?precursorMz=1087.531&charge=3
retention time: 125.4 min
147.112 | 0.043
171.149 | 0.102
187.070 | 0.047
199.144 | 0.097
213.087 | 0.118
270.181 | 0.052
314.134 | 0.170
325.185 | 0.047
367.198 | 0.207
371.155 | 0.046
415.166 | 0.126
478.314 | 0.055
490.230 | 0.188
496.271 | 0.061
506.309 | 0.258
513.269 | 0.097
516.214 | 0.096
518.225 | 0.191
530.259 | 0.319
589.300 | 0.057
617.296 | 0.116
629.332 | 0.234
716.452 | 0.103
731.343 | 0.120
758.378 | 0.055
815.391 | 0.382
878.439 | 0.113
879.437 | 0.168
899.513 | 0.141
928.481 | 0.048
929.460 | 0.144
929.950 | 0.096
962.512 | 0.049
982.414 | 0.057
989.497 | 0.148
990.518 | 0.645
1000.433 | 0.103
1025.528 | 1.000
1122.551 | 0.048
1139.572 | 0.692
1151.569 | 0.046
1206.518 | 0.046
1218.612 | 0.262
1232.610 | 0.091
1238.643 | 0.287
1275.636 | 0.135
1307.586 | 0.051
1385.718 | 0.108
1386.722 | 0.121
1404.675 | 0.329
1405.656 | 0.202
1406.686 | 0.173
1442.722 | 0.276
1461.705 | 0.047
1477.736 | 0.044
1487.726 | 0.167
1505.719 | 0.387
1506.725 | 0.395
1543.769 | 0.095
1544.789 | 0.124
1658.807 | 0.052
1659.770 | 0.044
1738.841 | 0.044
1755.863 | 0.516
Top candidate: VVAVHPLGGC[+57.0215]PMGETPDTGFVNPLGEVYGYK
Reliability: 99%
Modified residues: carbamidomethylation on C10
Chemical formula: C147H222N36O44S2
From protein: Cholesterol oxidase (choA, Q6MPV4)
Species: Bdellovibrio bacteriovorus
Fragment assignments: 1025.528 is y9, 1139.572 is y10, 990.518 is b10, 1755.863 is y16, 1506.725 is b15+i, 1505.719 is b15, 815.391 is y7, 1404.675 is b14, 530.259 is y4, 1238.643 is y11, 1442.722 is y13, 1218.612 is b12, 506.309 is b5, 629.332 is y5, 367.198 is y3, 518.225 is internal PDTGF, 314.134 is internal TPD, 1487.726 is b15-H2O, 1275.636 is b13, 415.166 is internal PMGE, 1386.722 is y12+i, 213.087 is internal PD, 617.296 is internal PDTGFV, 878.439 is y16²⁺, 1385.718 is y12, 716.452 is b7, 171.149 is a2, 199.144 is b2, 513.269 is y9²⁺, 516.214 is internal PMGET, 1543.769 is y14, 478.314 is a5, 758.378 is y6, 270.181 is b3, 1658.807 is y15, 928.481 is y8, 1122.551 is y10-NH3, 325.185 is internal NPL, 187.070 is internal GE, 371.155 is internal PDTG, 1477.736 is a15, 1738.841 is y16-NH3, 147.112 is y1

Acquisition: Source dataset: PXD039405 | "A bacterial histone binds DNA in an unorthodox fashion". Conditions of this sample: organism: Bdellovibrio bacteriovorus; material: cells; extract: whole cell extract; method: Q Exactive, HCD, 120 min gradient. Digestion: trypsin. These are HCD spectra.